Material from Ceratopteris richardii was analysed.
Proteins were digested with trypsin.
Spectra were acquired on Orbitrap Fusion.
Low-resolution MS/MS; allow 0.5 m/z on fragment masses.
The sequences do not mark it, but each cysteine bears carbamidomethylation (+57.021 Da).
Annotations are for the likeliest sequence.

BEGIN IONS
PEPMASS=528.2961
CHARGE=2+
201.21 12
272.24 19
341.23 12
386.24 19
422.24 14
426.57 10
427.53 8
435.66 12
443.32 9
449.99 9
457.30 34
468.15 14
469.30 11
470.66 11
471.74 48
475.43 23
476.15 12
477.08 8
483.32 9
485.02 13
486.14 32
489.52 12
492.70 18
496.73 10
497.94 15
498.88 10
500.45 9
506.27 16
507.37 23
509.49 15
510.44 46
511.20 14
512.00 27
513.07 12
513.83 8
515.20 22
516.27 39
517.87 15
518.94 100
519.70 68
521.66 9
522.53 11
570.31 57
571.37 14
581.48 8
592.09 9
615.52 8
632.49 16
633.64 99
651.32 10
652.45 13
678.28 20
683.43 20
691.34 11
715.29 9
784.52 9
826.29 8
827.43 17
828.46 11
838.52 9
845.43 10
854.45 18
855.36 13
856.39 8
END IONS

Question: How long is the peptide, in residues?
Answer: Residue count: 10.

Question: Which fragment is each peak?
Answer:
518.94  p-H2O++
570.31  y5
471.74  y9++
457.30  y4
486.14  b5
683.43  y6
386.24  y3
272.24  y2
827.43  y8
571.37  y5 iso1
201.21  a2
828.46  y8 iso1
784.52  b8

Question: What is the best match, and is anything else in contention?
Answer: LDGSILANPR
Chance of being right: 99%

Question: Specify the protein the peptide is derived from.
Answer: Glycoprotease 2 (GCP2, A0A8T2RUF1), residues 20 to 29.

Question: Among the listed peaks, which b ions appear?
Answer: b5 and b8.

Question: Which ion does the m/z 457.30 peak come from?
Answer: The ion y4 accounts for m/z 457.30: the last 4 residues (ANPR), charge 1+.

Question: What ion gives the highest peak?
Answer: m/z: 518.94 | Ion: p-H2O++ | Description: the whole peptide after loss of water